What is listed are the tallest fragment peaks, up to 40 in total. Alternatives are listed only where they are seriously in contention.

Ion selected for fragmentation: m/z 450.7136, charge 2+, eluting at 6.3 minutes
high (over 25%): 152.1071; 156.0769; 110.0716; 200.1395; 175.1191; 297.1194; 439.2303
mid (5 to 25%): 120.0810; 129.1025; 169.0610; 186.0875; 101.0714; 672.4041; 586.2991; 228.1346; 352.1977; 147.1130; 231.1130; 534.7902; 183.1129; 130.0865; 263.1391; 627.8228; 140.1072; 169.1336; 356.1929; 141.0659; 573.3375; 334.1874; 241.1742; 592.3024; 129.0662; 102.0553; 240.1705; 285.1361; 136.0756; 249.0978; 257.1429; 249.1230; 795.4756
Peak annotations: 156.08 = y1, 352.20 = y2, 439.23 = y3, 586.30 = y4, 334.19 = y2-H2O, 285.14 = y4-NH3^2, 169.06 = b2-H2O, 297.12 = b3-H2O, 102.06 = a1, 101.07 = imm(Q), 110.07 = imm(H), 120.08 = imm(F)
Peptide candidates:
1. EGQFSK[Crotonyl]H - good, 90%
Modified residues: crotonylation on K6 | Calculated mass: 899.4137 Da | Bonds covered: 4 of 6 | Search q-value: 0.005 | Organism: Escherichia coli

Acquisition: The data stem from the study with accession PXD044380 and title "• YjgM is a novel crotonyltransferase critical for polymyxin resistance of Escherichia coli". This one is from Escherichia coli. Recorded for this sample: material: whole-cell protein; genotype: wild type; extract: crotonyl-lysine peptide enrichment. Cleaved with trypsin. Peptides were fragmented with HCD and the spectra were recorded on Q Exactive.